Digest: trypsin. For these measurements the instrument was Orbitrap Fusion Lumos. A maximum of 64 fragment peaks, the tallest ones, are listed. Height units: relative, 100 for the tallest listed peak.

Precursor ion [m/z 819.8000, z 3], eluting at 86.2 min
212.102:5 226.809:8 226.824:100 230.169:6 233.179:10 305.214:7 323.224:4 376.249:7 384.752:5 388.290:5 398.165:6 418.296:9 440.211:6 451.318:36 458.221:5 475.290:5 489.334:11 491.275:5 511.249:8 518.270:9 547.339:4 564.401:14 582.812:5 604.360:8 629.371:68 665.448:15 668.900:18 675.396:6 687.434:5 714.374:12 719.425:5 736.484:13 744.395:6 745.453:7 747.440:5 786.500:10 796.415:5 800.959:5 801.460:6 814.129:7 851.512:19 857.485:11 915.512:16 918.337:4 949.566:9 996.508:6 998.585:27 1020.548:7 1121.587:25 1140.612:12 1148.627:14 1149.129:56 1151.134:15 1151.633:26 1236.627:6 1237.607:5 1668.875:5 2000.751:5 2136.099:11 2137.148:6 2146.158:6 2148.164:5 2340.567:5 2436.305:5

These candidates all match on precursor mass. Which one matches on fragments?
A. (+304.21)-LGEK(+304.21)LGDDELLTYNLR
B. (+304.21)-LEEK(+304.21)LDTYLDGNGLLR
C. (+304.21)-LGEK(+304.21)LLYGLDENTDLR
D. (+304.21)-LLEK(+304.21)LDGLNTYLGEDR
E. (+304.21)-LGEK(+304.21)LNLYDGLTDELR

It's B: (+304.21)-LEEK(+304.21)LDTYLDGNGLLR. b and y ions matched: 3 for A, 11 for B, 3 for C, 2 for D and 3 for E.

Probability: 99%
Interpreted peaks: [(305.21, "intact tag"), (418.30, "b(1)"), (547.34, "b(2)"), (629.37, "y(6)"), (668.90, "b(6)++"), (719.43, "b(7)++"), (744.40, "y(7)"), (800.96, "b(8)++"), (801.46, "b(8)++ 13C"), (814.13, "precursor-NH3+++"), (857.49, "y(8)"), (1020.55, "y(9)"), (1121.59, "y(10)"), (1236.63, "y(11)")]